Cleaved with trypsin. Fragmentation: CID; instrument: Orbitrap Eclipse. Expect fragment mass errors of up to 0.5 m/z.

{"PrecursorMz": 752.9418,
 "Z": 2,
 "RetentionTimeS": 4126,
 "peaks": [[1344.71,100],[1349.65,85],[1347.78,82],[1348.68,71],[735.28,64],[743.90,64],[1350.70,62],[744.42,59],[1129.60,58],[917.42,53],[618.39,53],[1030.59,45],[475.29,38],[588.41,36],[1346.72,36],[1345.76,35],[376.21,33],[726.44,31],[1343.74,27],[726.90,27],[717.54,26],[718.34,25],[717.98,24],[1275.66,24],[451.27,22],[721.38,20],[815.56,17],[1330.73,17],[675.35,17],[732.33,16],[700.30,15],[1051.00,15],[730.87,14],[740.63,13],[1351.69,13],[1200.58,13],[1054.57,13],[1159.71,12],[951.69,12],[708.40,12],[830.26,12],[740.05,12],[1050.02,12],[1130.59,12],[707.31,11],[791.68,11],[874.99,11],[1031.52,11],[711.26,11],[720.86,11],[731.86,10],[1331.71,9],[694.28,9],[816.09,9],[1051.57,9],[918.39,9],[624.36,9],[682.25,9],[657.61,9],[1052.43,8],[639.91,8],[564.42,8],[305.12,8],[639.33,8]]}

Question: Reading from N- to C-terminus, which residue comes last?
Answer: Arginine (R)

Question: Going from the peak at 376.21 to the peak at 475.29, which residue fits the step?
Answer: The spacing comes out at 99.08. That corresponds to valine (V), residue mass 99.07.

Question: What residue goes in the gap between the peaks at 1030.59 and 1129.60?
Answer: They sit 99.01 apart, and that matches valine (V) (residue mass 99.07).

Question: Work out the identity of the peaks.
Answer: y9 = 917.42; y10 = 1030.59; y11 = 1129.60; b1 = 376.21; b2 = 475.29; b3 = 588.41; b4 = 675.35; b9 = 1159.71; b11 = 1330.73; y7-NH3 = 700.30; parent-H2O 2+ = 743.90; y9 isotope = 918.39; y10 isotope = 1031.52; y11 isotope = 1130.59; b11 isotope = 1331.71

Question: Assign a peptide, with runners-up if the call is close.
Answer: [TMTpro]-AVISLGSNLGNR
Conf.: 99%

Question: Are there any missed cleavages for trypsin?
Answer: It has none.

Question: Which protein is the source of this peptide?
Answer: 2-amino-4-hydroxy-6-hydroxymethyldihydropteridine diphosphokinase (KY5_4455c, A0A291QDD3), residues 38 to 49.